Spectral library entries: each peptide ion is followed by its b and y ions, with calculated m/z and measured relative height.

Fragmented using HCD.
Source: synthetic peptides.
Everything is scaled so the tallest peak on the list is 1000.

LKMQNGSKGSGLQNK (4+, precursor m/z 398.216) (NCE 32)
147.113 | 768 "y1"
195.111 | 196 "y3++"
242.186 | 536 "b2"
251.653 | 71 "y4++"
261.156 | 1000 "y2"
373.227 | 143 "b3"
389.214 | 500 "y3"
416.238 | 143 "y8++"
450.226 | 71 "y13+++"
459.754 | 125 "y9++"
481.917 | 89 "b14+++"
488.265 | 339 "y10++"
492.924 | 322 "y14+++"
501.285 | 89 "b4"
502.298 | 143 "y4"
544.779 | 179 "b11++"
545.286 | 393 "y11++"
559.320 | 339 "y5"
609.315 | 107 "y12++"
646.352 | 232 "y6"
674.836 | 286 "y13++"
703.373 | 964 "y7"
759.382 | 143 "b7"
1089.565 | 89 "y11"

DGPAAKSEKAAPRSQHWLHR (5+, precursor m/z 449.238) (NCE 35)
156.593 | 26 "y2++"
173.056 | 237 "b2"
175.119 | 684 "y1"
270.108 | 66 "b3"
306.174 | 316 "y4++"
312.178 | 540 "y2"
341.146 | 13 "b4"
374.704 | 92 "y5++"
406.220 | 79 "y9+++"
425.262 | 1000 "y3"
429.899 | 39 "y10+++"
453.578 | 184 "y11+++"
496.276 | 342 "y12+++"
539.290 | 39 "y13+++"
562.291 | 79 "b12++"
568.301 | 540 "y14+++"
608.826 | 447 "y9++"
610.999 | 342 "y15+++"
611.341 | 724 "y4"
634.678 | 263 "y16+++"
644.344 | 408 "y10++"
658.357 | 290 "y17+++"
679.863 | 710 "y11++"
743.911 | 250 "y12++"
747.887 | 39 "b15++"
748.400 | 92 "y5"
808.432 | 79 "y13++"
851.948 | 211 "y14++"

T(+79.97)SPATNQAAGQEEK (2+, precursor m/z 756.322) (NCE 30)
147.113 | 50 "y1"
276.155 | 80 "y2"
405.198 | 50 "y3"
533.257 | 30 "y4"
538.254 | 20 "y10++"
573.773 | 10 "y11++"
590.278 | 220 "y5"
622.299 | 1000 "y12++"
661.315 | 210 "y6"
665.815 | 140 "y13++"
732.352 | 230 "y7"
860.411 | 110 "y8"
974.454 | 200 "y9"
1075.501 | 290 "y10"
1146.539 | 440 "y11"
1243.591 | 150 "y12"
1330.623 | 60 "y13"

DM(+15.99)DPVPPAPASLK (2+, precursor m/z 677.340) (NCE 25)
147.113 | 90 "y1"
263.070 | 170 "b2"
378.097 | 310 "b3"
390.734 | 90 "y8++"
475.149 | 70 "b4"
488.795 | 40 "y10++"
515.319 | 90 "y5"
574.218 | 320 "b5"
619.826 | 440 "y12++"
683.409 | 30 "y7"
780.461 | 1000 "y8"
839.360 | 50 "b8"
879.530 | 10 "y9"
976.583 | 310 "y10"
1091.609 | 240 "y11"
1207.566 | 60 "b12"

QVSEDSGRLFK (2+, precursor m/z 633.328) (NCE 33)
147.113 | 150 "y1"
228.134 | 150 "b2"
294.181 | 60 "y2"
315.166 | 20 "b3"
354.214 | 50 "y6++"
407.265 | 40 "y3"
411.727 | 50 "y7++"
476.248 | 30 "y8++"
519.764 | 140 "y9++"
560.275 | 80 "b10++"
569.299 | 30 "y10++"
620.388 | 80 "y5"
707.420 | 390 "y6"
822.447 | 300 "y7"
951.489 | 130 "y8"
1038.521 | 1000 "y9"
1119.543 | 40 "b10"
1137.590 | 100 "y10"

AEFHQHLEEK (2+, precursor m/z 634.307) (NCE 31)
147.113 | 320 "y1"
201.087 | 400 "b2"
276.155 | 460 "y2"
348.155 | 20 "b3"
375.670 | 80 "b6++"
405.198 | 210 "y3"
432.212 | 80 "b7++"
460.733 | 650 "y7++"
485.214 | 260 "b4"
496.733 | 320 "b8++"
518.282 | 270 "y4"
534.267 | 1000 "y8++"
561.254 | 240 "b9++"
598.788 | 140 "y9++"
613.273 | 340 "b5"
655.341 | 440 "y5"
750.332 | 380 "b6"
783.400 | 390 "y6"
863.416 | 310 "b7"
920.458 | 420 "y7"
992.458 | 480 "b8"
1067.527 | 230 "y8"
1121.501 | 200 "b9"
1196.569 | 30 "y9"

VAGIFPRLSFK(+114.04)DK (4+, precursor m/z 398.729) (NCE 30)
147.113 | 110 "y1"
171.113 | 190 "b2"
228.134 | 60 "b3"
262.140 | 170 "y2"
341.218 | 20 "b4"
417.900 | 10 "y9+++"
504.278 | 90 "y3"
552.812 | 780 "y8++"
626.346 | 1000 "y9++"
651.346 | 30 "y4"
682.888 | 260 "y10++"
711.399 | 320 "y11++"
738.378 | 20 "y5"
851.462 | 20 "y6"
1007.563 | 10 "y7"
1104.616 | 30 "y8"